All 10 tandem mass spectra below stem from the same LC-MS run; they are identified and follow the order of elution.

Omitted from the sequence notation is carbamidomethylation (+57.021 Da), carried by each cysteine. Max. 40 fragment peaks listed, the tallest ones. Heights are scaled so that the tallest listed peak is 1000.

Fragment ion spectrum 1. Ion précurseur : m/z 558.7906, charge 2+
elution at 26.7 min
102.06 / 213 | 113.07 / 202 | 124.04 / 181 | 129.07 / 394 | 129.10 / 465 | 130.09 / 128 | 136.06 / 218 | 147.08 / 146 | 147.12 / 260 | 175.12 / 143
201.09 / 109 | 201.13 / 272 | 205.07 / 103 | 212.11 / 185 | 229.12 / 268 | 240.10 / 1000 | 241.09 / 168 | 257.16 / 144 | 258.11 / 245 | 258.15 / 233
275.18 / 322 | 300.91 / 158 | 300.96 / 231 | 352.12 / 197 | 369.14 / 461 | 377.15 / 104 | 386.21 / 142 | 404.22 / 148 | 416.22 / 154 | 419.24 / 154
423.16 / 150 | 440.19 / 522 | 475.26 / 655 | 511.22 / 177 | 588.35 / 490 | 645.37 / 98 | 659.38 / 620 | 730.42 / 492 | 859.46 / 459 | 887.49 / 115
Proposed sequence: EQEAALAEQK (prob. 99%)
Peak annotations: {"y1": 147.12, "y2": 275.18, "y3": 404.22, "y4": 475.26, "y5": 588.35, "y6": 659.38, "y7": 730.42, "y8": 859.46, "b2": 258.11, "y1-H2O": 129.10, "y1-NH3": 130.09, "y2-H2O": 257.16, "y2-NH3": 258.15, "y3-H2O": 386.21, "b2-H2O": 240.10, "b2-NH3": 241.09, "b3-H2O": 369.14, "b4-H2O": 440.19, "b5-H2O": 511.22, "a1": 102.06, "int(EA)": 201.09}

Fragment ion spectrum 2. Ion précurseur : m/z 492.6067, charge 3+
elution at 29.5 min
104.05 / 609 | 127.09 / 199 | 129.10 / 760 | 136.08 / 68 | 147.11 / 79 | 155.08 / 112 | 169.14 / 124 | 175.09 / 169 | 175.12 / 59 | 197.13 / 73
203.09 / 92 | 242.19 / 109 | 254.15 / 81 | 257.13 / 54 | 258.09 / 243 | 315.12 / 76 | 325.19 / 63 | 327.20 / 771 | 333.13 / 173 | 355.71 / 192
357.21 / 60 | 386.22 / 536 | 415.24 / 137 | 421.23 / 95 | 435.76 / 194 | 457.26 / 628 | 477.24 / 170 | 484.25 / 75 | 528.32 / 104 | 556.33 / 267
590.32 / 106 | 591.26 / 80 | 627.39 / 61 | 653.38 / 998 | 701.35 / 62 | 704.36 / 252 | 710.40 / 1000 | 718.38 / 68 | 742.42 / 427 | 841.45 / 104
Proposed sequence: LKQYPQQLSGGEK (prob. 90%)
Peak annotations: {"y1": 147.11, "y5": 477.24, "y6": 590.32, "y7": 718.38, "b2": 242.19, "y1-H2O": 129.10, "y7-NH3": 701.35, "Imm-Y": 136.08}
Probably mixed in: IKDVIGPGGK [z=2] - y5 415.24, y6 528.32, y7 627.39, y8 742.42

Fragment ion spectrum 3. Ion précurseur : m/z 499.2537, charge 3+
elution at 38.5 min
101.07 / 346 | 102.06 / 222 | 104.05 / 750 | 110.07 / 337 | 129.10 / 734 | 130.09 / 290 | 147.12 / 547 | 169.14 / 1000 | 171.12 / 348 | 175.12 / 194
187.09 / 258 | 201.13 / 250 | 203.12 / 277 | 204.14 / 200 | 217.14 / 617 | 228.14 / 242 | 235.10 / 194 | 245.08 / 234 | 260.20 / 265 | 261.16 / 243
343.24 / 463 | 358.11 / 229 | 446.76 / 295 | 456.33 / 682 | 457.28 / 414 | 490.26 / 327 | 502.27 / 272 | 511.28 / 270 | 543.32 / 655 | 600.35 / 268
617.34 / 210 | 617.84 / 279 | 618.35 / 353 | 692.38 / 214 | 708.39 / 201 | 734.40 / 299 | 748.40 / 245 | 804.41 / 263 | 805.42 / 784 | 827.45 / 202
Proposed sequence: EDMVEAINHPVNK (prob. 99%)
Peak annotations: {"y1": 147.12, "y2": 261.16, "y4": 457.28, "y6": 708.39, "y8^2": 446.76, "y9^2": 511.28, "b2": 245.08, "y1-H2O": 129.10, "y1-NH3": 130.09, "y9-H2O^2": 502.27, "b3-H2O": 358.11, "a1": 102.06, "Imm-M": 104.05, "Imm-H": 110.07}

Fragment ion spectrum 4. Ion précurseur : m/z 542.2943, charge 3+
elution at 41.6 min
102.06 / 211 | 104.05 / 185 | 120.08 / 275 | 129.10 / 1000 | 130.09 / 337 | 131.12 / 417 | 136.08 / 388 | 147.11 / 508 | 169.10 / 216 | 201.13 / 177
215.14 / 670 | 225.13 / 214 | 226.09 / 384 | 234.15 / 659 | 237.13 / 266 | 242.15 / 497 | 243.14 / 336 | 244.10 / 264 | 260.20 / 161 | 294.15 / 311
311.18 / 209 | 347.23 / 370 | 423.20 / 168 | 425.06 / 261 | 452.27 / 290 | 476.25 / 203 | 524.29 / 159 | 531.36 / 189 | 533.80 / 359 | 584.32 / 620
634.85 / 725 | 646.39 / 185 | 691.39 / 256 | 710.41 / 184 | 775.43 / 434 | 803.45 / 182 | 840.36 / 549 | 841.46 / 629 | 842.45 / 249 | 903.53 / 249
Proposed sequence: ENLTTYKEDALLSK (prob. 99%)
Peak annotations: {"y1": 147.11, "y2": 234.15, "y3": 347.23, "y5": 531.36, "y6": 646.39, "y7": 775.43, "y8": 903.53, "y8^2": 452.27, "y9^2": 533.80, "y10^2": 584.32, "y11^2": 634.85, "y12^2": 691.39, "b2": 244.10, "y1-H2O": 129.10, "y1-NH3": 130.09, "b2-H2O": 226.09, "a1": 102.06, "int(LS)": 201.13, "int(LT)": 215.14, "Imm-Y": 136.08}

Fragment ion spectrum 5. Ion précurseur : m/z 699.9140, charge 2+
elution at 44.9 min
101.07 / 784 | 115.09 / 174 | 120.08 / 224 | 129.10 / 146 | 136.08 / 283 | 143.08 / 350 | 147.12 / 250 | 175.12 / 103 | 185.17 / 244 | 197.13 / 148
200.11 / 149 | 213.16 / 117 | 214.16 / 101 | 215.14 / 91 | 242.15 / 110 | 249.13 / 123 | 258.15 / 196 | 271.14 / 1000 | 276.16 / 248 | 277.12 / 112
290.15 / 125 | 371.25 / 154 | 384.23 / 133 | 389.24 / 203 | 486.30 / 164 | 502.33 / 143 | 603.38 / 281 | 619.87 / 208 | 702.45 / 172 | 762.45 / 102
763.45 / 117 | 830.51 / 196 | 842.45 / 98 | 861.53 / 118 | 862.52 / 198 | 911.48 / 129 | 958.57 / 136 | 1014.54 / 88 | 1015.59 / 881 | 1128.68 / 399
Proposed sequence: AAQLGQQVTLIEK (prob. 99%)
Peak annotations: {"y1": 147.12, "y2": 276.16, "y3": 389.24, "y4": 502.33, "y5": 603.38, "y6": 702.45, "y7": 830.51, "y8": 958.57, "y9": 1015.59, "y10": 1128.68, "b2": 143.08, "b3": 271.14, "b4": 384.23, "y1-H2O": 129.10, "y2-H2O": 258.15, "y11-H2O^2": 619.87, "a2": 115.09, "int(TL-H2O)": 197.13, "int(AQ)": 200.11, "int(QL-CO)": 214.16, "int(TL)": 215.14, "int(QL)": 242.15, "Imm-Q": 101.07}

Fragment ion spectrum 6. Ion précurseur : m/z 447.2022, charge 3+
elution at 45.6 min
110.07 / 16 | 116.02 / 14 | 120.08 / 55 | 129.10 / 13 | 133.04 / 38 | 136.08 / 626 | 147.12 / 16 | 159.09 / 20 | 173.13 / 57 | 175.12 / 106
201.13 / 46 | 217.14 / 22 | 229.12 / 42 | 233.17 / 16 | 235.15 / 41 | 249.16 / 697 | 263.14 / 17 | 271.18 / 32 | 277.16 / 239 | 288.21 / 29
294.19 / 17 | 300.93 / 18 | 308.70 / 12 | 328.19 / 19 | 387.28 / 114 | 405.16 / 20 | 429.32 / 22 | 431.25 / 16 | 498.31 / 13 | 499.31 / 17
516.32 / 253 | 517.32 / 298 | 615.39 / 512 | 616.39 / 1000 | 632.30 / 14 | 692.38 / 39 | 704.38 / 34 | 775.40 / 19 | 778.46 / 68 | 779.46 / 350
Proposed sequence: CPFCASWHFK (prob. 90%)
Peak annotations: {"y1": 147.12, "y2": 294.19, "y3": 431.25, "y6": 775.40, "b3": 405.16, "y1-H2O": 129.10, "y2-NH3": 277.16, "a1": 133.04, "Imm-H": 110.07, "Imm-F": 120.08, "Imm-W": 159.09}
Probably mixed in: LYVEVIR [z=2] - y1 175.12, y2 288.21, y3 387.28, y4 516.32, y5 615.39, y6 778.46

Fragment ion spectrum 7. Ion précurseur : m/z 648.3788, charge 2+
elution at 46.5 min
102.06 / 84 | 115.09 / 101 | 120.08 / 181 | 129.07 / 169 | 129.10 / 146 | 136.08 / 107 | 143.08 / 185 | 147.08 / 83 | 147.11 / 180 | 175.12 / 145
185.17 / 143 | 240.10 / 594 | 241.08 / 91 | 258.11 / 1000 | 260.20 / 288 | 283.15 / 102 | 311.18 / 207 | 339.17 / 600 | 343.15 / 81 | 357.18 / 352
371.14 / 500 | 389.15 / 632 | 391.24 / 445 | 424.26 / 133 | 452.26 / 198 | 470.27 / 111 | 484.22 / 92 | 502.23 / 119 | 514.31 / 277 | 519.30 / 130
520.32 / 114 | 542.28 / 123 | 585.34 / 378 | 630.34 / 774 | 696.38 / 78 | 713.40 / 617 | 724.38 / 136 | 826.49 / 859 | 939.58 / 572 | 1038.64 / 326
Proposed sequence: EQVIIQAPLER (prob. 99%)
Peak annotations: {"y1": 175.12, "y4": 514.31, "y5": 585.34, "y6": 713.40, "y7": 826.49, "y8": 939.58, "y9": 1038.64, "b2": 258.11, "b3": 357.18, "b4": 470.27, "y6-NH3": 696.38, "b2-H2O": 240.10, "b2-NH3": 241.08, "b3-H2O": 339.17, "b4-H2O": 452.26, "a1": 102.06}

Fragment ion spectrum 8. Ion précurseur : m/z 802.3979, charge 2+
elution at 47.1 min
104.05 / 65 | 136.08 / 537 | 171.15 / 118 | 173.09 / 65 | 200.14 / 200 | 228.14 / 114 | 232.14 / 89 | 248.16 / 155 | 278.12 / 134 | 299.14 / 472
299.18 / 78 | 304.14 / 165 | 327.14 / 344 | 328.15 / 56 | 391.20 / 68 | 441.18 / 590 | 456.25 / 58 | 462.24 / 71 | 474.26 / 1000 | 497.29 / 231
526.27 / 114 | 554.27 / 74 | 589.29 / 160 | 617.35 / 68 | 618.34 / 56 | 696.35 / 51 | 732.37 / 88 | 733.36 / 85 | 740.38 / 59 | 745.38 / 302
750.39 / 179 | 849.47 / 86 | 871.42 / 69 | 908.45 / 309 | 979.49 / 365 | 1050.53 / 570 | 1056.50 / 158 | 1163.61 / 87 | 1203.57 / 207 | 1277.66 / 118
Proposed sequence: YYNIAAYGVDPETK (prob. 99%)
Peak annotations: {"y2": 248.16, "y4": 474.26, "y5": 589.29, "y7": 745.38, "y8": 908.45, "y9": 979.49, "y10": 1050.53, "y11": 1163.61, "y12": 1277.66, "b2": 327.14, "b3": 441.18, "b4": 554.27, "b6": 696.35, "y4-H2O": 456.25, "a2": 299.14, "a4": 526.27, "int(NI-CO)": 200.14, "int(NI)": 228.14, "int(YN)": 278.12, "int(NIA)": 299.18, "int(YNI)": 391.20, "int(YNIA)": 462.24, "Imm-Y": 136.08}
Probably mixed in: TAMVFGQMNEPPGAR [z=2] - b2 173.09, b3 304.14, y5 497.29, y7 740.38, y8 871.42, y10 1056.50, y11 1203.57

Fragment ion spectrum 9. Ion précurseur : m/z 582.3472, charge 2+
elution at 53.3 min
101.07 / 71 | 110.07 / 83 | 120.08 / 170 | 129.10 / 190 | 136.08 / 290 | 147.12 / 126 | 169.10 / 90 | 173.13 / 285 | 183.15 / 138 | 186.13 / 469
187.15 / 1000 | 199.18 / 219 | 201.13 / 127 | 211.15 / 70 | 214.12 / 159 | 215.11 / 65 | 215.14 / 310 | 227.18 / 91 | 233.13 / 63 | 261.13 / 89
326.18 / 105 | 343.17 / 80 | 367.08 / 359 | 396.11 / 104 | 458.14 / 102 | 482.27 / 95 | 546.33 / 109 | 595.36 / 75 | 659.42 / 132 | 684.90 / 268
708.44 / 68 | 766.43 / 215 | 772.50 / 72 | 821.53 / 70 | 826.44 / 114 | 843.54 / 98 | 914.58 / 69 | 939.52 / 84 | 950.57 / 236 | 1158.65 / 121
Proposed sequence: NVELLITAYK (prob. 99%)
Peak annotations: {"y1": 147.12, "y4": 482.27, "y5": 595.36, "y6": 708.44, "y7": 821.53, "y8": 950.57, "b2": 214.12, "b3": 343.17, "y1-H2O": 129.10, "a2": 186.13, "Imm-Y": 136.08}
Probably mixed in: TIYPLDEAAIIEAAKK [z=3] - b2 215.14, y5 546.33, y6 659.42, y7 772.50, y8 843.54, y9 914.58, y11 1158.65

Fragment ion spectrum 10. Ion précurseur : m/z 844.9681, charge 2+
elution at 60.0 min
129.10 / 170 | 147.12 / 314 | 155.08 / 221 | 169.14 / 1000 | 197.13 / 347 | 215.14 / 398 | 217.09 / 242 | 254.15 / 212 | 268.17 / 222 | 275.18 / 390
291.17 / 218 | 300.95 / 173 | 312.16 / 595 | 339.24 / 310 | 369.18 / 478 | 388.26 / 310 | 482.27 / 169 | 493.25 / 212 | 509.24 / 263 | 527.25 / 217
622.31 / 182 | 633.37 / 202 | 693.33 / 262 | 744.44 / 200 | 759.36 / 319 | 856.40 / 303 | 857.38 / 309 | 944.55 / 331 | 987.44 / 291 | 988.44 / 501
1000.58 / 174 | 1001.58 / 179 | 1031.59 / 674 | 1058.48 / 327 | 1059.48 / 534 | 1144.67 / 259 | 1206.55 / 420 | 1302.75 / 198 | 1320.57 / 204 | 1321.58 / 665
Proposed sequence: ELGSGTLSSLENILQK (prob. 99%)
Peak annotations: {"y1": 147.12, "y2": 275.18, "y3": 388.26, "y6": 744.44, "y8": 944.55, "y9": 1031.59, "y10": 1144.67, "y12": 1302.75, "y1-H2O": 129.10, "b4-H2O": 369.18, "b6-H2O": 527.25, "a2": 215.14}
Probably mixed in: LGPVDFAMYAESMGAK [z=2] - b3 268.17, b5 482.27, y5 493.25, y7 693.33, y8 856.40, y9 987.44, y10 1058.48

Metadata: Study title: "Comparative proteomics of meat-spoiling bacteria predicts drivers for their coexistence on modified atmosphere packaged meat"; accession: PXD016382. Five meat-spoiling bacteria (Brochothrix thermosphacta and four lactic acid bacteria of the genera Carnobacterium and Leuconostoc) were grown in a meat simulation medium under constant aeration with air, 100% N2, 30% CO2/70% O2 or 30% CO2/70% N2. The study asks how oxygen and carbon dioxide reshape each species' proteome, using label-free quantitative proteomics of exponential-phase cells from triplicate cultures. Sample details: material: bacterial cells; medium: meat simulation medium; time: exponential growth phase. Enzymatic digestion was performed using trypsin. Instrument: Q Exactive HF-X (fragmentation by HCD).